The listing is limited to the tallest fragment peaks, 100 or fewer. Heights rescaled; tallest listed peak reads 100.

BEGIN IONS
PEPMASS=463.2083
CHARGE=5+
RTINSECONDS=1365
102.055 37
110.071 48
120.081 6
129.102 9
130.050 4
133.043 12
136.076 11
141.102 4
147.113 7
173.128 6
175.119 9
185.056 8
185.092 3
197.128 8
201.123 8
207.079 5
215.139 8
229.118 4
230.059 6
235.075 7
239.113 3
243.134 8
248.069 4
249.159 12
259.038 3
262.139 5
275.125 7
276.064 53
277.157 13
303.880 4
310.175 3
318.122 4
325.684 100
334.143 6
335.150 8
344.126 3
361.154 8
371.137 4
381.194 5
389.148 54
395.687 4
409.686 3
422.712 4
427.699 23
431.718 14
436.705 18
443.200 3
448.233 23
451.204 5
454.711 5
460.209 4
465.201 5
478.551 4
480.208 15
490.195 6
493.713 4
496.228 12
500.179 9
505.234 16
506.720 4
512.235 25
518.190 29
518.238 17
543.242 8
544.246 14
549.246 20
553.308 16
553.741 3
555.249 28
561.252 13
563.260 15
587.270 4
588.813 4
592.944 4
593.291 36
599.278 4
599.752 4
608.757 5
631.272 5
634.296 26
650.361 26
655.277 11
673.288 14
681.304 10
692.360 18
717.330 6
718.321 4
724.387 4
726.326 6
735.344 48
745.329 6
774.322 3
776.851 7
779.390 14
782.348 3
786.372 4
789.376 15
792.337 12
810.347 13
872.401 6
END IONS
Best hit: C[Carbamidomethyl]DLELETNGRDHHTADLC[Carbamidomethyl]R - 0.99
Molecular formula: C91H146N32O35S2 | Error: -0.8 ppm | Share of listed intensity explained: 48% | Bond coverage: 14 of 18 | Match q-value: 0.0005 | Species: Homo sapiens | Observed mass: 2311.005 Da | Order not shown by the fragments: C1-D2, N8-D11
Annotated peaks:
E immonium: 102.06
H immonium: 110.07
a1: 133.04
y1: 175.12
int(DL-CO): 201.12
int(LE-CO): 215.14
int(DL): 229.12
int(HT): 239.11
int(LE): 243.13
a2: 248.07
int(HH): 275.13
b2: 276.06
y2-NH3: 318.12
y2: 335.15
a3: 361.15
b3-H2O: 371.14
b3: 389.15
y7-H2O 2+: 427.70
y7 2+: 436.71
int(NGRD): 443.20
y3: 448.23
a4: 490.20
y8-H2O 2+: 496.23
b4-H2O: 500.18
y8 2+: 505.23
b4: 518.19
y13 3+: 518.24
y9-H2O 2+: 553.74
y14 3+: 561.25
y4: 563.26
b5: 631.27
y5: 634.30
y6-H2O: 717.33
y6-NH3: 718.32
y12 2+: 726.33
y6: 735.34
y13 2+: 776.85
y7: 872.40

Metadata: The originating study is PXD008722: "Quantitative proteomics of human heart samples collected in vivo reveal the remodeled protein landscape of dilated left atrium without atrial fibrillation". Sample origin: Homo sapiens. Sample conditions: material: right atrium biopsy; clinical group: mitral valve regurgitation; fraction: 4. Protein digestion was performed with trypsin. Instrument: Q Exactive (fragmentation by HCD).